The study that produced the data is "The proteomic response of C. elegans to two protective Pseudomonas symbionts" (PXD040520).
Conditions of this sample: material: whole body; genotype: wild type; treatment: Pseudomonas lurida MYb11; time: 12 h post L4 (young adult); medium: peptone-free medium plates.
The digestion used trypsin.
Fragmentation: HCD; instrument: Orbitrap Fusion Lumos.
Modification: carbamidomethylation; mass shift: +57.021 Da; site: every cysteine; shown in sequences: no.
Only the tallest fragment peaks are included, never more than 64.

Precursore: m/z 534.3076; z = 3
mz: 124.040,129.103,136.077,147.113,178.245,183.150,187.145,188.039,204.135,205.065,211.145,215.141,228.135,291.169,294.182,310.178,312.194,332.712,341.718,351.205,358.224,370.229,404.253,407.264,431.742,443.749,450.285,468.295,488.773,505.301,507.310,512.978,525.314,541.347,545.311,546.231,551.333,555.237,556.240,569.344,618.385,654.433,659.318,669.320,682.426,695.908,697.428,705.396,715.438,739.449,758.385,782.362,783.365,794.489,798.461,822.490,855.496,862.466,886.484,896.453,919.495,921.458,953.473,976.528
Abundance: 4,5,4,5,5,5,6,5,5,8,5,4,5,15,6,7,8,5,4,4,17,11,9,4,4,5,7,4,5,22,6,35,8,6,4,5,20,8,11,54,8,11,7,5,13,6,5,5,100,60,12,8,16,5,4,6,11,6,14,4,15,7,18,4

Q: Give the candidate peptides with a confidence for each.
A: {"RIPTTIGM(ox)PLTISGK": "very strong, 99%"}

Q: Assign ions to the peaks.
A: y1-H2O at 129.103 | y1 at 147.113 | internal-IP-CO at 183.150 | internal-TI-CO at 187.145 | y2 at 204.135 | internal-GM(ox) at 205.065 | internal-IP at 211.145 | internal-TI at 215.141 | y3 at 291.169 | internal-IPT-H2O at 294.182 | internal-IPT at 312.194 | b6-H2O^2 at 332.712 | b6^2 at 341.718 | y7^2 at 358.224 | b7^2 at 370.229 | y4 at 404.253 | y8^2 at 431.742 | b8^2 at 443.749 | b4-H2O at 450.285 | b4 at 468.295 | y5 at 505.301 | p-CH4SO^3 at 512.978 | a5 at 541.347 | b5-H2O at 551.333 | b5 at 569.344 | y6 at 618.385 | a6 at 654.433 | b6 at 682.426 | y7-H2O at 697.428 | y7 at 715.438 | b7 at 739.449 | b8-CH4SO at 822.490 | y9-CH4SO at 855.496 | b8 at 886.484 | y9 at 919.495

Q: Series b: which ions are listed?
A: b4, b5, b6, b7 and b8.

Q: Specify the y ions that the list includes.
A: y1, y2, y3, y4, y5, y6, y7, y8 and y9.

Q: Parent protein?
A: Vitellogenin-3 (vit-3, Q9N4J2), residues 830 to 844 (other genes whose proteins hold it: 2).

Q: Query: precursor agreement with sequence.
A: theoretical_mz=534.3079; error=-0.5 ppm.